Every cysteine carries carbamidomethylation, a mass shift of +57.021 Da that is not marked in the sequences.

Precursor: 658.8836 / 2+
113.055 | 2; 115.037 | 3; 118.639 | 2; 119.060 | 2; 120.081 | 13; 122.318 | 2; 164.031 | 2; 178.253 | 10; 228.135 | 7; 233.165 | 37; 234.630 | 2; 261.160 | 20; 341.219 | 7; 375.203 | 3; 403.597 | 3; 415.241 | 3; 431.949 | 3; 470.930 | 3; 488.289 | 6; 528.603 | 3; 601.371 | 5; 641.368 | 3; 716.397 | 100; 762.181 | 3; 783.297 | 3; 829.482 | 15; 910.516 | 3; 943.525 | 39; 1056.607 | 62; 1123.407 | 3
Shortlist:
#1 FILNLPTFSVR[+10.0083]: 0.85
PTMs: a heavy SILAC label on R11; Formula: C57[13C]6H99N11[15N]4O15; Calculated mass: 1315.7528 Da; Precursor mass error: -0.1 ppm; Explained intensity: 85%; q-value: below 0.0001; Neutral mass: 1315.753 Da
Assigned peaks: 716.397 y6, 829.482 y7, 415.241 y7(2+), 943.525 y8, 1056.607 y9, 261.160 b2, 488.289 b4, 601.371 b5, 233.165 a2, 228.135 internal-LN, 341.219 internal-ILN, 120.081 immonium F

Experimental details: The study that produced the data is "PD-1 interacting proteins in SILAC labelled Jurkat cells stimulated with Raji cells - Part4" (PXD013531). This one is from Homo sapiens. The proteins had been digested by trypsin. The mass spectrometer was Orbitrap Fusion Lumos. Fragments with a clear isotope pattern were recalculated as singly charged ions.